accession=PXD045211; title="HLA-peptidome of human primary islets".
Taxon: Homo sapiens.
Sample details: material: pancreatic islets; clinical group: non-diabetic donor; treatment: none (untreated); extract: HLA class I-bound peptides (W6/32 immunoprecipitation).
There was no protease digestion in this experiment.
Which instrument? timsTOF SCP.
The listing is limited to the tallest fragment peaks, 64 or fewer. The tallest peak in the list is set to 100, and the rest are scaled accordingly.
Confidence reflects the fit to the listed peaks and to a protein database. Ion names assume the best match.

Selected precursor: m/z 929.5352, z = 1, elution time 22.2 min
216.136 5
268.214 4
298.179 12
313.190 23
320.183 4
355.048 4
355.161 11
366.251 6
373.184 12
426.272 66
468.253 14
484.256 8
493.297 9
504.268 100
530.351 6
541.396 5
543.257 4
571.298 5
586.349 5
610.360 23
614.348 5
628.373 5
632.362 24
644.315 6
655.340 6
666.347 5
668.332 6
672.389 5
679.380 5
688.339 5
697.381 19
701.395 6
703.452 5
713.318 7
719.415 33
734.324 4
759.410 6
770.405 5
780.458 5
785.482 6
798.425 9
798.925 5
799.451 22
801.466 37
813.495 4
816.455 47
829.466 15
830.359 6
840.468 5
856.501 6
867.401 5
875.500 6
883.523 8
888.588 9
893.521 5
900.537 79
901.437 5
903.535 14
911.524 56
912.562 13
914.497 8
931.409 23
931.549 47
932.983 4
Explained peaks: 216.136 int(SK), 298.179 b3, 313.190 int(PSK), 320.183 y3, 426.272 b4, 504.268 y5, 610.360 b6, 614.348 y6-18, 632.362 y6, 679.380 b7-18, 697.381 b7, 701.395 y7-18, 719.415 y7, 798.425 b8, 816.455 y8, 911.524 parent-18
Putative peptide: LPSKPSSTL [99%]
Error: +5.4 ppm; Bond coverage: 7 of 8; Protein: Protein kinase C and casein kinase substrate in neurons protein 2 (PACSIN2, Q9UNF0); Precursor neutral mass: 928.528 Da